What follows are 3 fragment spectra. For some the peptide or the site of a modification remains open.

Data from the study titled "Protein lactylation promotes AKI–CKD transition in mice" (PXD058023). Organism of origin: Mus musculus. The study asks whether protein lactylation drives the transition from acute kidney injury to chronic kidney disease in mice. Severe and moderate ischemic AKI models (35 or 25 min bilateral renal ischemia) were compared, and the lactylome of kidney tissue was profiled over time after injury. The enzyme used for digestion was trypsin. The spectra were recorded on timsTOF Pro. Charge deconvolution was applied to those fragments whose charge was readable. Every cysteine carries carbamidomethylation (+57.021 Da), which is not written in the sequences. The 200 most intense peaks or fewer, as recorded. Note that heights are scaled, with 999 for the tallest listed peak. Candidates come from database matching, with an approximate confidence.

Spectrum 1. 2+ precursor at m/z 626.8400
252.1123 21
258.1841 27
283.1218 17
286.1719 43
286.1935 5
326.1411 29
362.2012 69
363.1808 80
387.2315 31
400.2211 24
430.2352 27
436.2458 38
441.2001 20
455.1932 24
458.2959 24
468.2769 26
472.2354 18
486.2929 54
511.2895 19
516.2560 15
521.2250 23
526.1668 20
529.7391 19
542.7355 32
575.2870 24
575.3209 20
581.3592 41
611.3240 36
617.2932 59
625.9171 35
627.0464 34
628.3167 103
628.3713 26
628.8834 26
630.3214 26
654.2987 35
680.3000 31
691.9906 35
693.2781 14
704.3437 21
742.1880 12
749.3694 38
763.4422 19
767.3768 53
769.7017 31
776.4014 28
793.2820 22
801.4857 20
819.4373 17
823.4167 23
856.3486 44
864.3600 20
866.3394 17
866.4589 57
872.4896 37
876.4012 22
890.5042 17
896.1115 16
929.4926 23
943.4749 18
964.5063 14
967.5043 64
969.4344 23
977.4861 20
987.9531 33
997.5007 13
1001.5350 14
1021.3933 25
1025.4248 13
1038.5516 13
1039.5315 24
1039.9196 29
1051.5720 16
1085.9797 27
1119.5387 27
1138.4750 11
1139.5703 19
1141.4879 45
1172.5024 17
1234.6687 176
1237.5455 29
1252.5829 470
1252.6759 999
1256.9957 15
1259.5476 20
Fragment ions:
- 363.1808: y3 +GMR
- 654.2987: y5 +YQ
- 767.3768: y6 +L
- 866.4589: y7 +V
- 967.5043: y8 +T
- 1038.5516: y9 +A
- 286.1719: b2 +K(hib)A
- 387.2315: b3 +T
- 486.2929: b4 +V
- 890.5042: b7 +LYQ
- 468.2769: b4-H2O
- 581.3592: b5-H2O
- 872.4896: b7-H2O
- 929.4926: b8-H2O
- 258.1841: a2
- 458.2959: a4
- 1252.6759: precursor
Potential peptides:
- K(hib)ATVLYQGMR - strong, 90%
Explained intensity: 41%

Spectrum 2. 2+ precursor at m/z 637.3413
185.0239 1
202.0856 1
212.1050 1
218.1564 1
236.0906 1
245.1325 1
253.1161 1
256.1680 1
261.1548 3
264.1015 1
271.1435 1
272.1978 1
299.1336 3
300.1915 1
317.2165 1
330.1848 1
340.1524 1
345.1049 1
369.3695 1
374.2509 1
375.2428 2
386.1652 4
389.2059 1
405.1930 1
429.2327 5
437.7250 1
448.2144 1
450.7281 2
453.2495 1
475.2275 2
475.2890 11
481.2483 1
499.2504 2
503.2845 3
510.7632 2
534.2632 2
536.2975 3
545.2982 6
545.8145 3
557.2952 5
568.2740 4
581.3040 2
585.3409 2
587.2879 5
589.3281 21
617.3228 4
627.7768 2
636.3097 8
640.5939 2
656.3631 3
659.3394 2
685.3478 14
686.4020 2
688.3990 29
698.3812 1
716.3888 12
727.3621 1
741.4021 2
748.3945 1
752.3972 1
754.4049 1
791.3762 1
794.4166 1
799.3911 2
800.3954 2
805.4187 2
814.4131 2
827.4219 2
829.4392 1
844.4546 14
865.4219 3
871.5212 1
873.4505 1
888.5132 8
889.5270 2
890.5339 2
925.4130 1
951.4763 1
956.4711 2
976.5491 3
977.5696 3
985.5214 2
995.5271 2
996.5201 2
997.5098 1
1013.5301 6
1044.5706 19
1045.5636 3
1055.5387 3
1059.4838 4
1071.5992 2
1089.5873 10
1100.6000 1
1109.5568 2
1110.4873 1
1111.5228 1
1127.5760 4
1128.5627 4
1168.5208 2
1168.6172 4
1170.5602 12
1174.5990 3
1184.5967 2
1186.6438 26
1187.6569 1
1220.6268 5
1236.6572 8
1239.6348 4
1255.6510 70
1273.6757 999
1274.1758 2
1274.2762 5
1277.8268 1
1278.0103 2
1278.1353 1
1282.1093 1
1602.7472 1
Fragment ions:
- 261.1548: y2 +NK
- 475.2890: y4 +TL
- 589.3281: y5 +N
- 688.3990: y6 +V
- 888.5132: y7 +K(lac)
- 1089.5873: y9 +NS
- 545.2982: y9++
- 1186.6438: y10 +P
- 299.1336: b3 +SPN
- 386.1652: b4 +S
- 685.3478: b6 +K(lac)V
- 799.3911: b7 +N
- 450.7281: b8++ +T
- 1013.5301: b9 +L
- 1127.5760: b10 +N
- 536.2975: y9-H2O++
- 1168.6172: y10-H2O
- 568.2740: b5-H2O
- 995.5271: b9-H2O
- 1109.5568: b10-H2O
- 271.1435: a3
- 1273.6757: precursor
- 1187.6569: y10 isotope
Potential peptides:
- SPNSK(lac)VNTLNK - weak, 40%

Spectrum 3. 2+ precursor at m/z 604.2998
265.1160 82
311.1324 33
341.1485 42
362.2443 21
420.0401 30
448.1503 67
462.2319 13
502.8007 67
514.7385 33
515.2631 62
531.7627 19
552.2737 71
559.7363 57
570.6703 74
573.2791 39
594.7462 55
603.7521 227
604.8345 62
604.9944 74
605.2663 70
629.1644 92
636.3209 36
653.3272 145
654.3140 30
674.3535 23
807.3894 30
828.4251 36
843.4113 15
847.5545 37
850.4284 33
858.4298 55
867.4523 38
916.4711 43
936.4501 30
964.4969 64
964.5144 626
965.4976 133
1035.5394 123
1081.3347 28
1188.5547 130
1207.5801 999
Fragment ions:
- 552.2737: y4
- 653.3272: y5 +T
- 867.4523: y6 +K(hib)
- 964.5144: y7 +P
- 1035.5394: y8 +A
- 341.1485: b4
- 850.4284: y6-NH3
Potential peptides:
- DGAPK(hib)TTFER - strong, 90%
Explained intensity: 27%